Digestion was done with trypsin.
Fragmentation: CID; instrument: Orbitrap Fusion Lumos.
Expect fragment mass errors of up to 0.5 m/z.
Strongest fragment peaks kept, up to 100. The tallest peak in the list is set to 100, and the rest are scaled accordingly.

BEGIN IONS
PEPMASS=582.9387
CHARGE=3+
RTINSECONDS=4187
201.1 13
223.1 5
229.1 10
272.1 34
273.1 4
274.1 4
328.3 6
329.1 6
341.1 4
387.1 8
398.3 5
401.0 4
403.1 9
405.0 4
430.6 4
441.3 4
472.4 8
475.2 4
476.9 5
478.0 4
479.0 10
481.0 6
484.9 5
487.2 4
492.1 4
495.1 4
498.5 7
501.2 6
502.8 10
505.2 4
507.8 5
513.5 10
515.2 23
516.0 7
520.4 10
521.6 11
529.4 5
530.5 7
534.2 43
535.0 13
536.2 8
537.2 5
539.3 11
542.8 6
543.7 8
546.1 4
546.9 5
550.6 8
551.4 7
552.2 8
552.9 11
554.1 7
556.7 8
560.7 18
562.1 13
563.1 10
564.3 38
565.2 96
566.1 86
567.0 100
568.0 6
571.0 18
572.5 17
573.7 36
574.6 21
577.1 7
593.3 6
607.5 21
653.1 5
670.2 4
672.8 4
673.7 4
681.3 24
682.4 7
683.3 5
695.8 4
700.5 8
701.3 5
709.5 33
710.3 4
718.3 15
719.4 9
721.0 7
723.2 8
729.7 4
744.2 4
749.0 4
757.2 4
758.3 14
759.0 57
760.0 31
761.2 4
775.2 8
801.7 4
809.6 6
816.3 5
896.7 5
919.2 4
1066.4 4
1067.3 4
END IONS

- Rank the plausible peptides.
  1. TSITSDIGM(+31.99)QFFDPR, high

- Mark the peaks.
  272.1 (y2), 387.1 (y3), 403.1 (b4), 515.2 (y8^2+), 534.2 (y4), 535.0 (y4 isotope), 607.5 (b11^2+), 681.3 (y5), 682.4 (y5 isotope), 718.3 (b7), 719.4 (b7 isotope), 775.2 (b8), 1066.4 (b10)

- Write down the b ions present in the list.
  b4, b7, b8, b10 and b11.

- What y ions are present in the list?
  y2, y3, y4, y5 and y8.

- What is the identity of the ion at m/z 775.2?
  The identity of the m/z 775.2 peak is b8: the first 8 residues (TSITSDIG), charge 1+.

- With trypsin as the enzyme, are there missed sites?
  None present.